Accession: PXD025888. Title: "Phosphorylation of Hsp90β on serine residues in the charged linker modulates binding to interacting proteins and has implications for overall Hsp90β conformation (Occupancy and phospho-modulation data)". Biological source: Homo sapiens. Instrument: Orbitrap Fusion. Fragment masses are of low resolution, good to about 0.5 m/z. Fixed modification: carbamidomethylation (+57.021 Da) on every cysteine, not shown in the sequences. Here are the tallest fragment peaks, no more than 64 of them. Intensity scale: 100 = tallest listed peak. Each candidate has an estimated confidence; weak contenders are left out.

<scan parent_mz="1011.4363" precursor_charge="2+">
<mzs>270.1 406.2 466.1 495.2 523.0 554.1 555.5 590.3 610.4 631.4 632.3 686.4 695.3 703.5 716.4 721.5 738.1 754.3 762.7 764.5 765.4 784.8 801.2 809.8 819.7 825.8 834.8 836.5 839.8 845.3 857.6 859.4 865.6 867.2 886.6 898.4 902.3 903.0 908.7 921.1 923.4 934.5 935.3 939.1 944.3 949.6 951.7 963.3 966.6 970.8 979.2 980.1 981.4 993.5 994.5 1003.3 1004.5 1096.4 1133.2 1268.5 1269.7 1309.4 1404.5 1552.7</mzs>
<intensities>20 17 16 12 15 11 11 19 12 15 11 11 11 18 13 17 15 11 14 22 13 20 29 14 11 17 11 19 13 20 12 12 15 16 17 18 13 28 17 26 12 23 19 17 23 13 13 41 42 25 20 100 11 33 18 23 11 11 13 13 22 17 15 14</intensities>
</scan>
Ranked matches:
* M[Oxidation]ADFHK[Label:13C(6)15N(2)]EEMDDQDK[Label:13C(6)15N(2)]DK[Label:13C(6)15N(2)], 0.99
Modified residues: oxidation on M1, a heavy SILAC label on K6, a heavy SILAC label on K14 and a heavy SILAC label on K16; Elemental formula: C63[13C]18H124N16[15N]6O33S2; Monoisotopic mass: 2020.8569 Da; Explained intensity: 18%; Bond coverage: 7 of 15; Precursor neutral mass: 2020.858 Da; Order taken from the database: M1-A2, D3-H5, E7-D10, D11-D13
Marked peaks: 270.1 y(2); 406.2 y(3); 631.4 y(5)-H2O; 754.3 b(6); 764.5 y(6); 765.4 y(6)+i; 902.3 y(14)(2+); 934.5 b(15)(2+); 993.5 y(8)-NH3; 994.5 y(8)-NH3+i; 1268.5 y(10); 1404.5 y(11)